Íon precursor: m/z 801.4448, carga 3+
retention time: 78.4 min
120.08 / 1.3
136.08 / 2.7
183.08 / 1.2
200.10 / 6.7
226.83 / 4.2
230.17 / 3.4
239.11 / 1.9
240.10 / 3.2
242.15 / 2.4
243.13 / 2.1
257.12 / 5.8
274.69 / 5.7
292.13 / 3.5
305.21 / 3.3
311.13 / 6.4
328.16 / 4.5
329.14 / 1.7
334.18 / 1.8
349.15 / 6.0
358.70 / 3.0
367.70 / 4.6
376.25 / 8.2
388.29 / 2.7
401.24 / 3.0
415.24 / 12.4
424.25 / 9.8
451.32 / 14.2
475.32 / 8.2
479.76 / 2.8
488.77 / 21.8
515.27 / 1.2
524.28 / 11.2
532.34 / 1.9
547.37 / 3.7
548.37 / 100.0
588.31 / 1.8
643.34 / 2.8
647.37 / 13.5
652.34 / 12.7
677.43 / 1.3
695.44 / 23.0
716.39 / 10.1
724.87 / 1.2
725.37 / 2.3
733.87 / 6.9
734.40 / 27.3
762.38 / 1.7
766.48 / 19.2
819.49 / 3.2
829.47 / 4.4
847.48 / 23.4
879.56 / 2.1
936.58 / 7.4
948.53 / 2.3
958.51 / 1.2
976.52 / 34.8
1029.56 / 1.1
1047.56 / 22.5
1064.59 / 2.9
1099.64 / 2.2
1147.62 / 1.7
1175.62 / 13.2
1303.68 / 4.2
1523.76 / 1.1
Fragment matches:
120.08 → immonium F
136.08 → immonium Y
200.10 → internal AQ
242.15 → internal GIA
243.13 → internal LE
257.12 → internal QQ
274.69 → y2^2+
292.13 → internal QY
305.21 → whole tag
311.13 → internal EAQ-H2O
328.16 → internal AQQ
329.14 → internal EAQ
334.18 → internal YGI
349.15 → internal QYG
376.25 → b1
451.32 → y1
475.32 → b2
532.34 → b3
548.37 → y2
643.34 → y15^3+
647.37 → b4
677.43 → y3-H2O
695.44 → y3
716.39 → b5-H2O
734.40 → b5
766.48 → y4
819.49 → a6
829.47 → b6-H2O
847.48 → b6
879.56 → y5
936.58 → y6
948.53 → a7
958.51 → b7-H2O
976.52 → b7
1029.56 → b8-H2O
1047.56 → b8
1099.64 → y7
1147.62 → a9
1175.62 → b9
1303.68 → b10
1523.76 → b12
First choice: (+304.21)-AVGDSLEAQQYGIAFPK(+304.21)
Est. probability: 99%
Close rivals: none close
Monoisotopic mass: 2401.3139 Da
Backbone bonds with an ion: 16 of 16
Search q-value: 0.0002
Measured neutral mass: 2401.313 Da
Order taken from the database: none

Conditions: Peptides were generated by digestion with trypsin. The spectra were recorded on Orbitrap Fusion Lumos.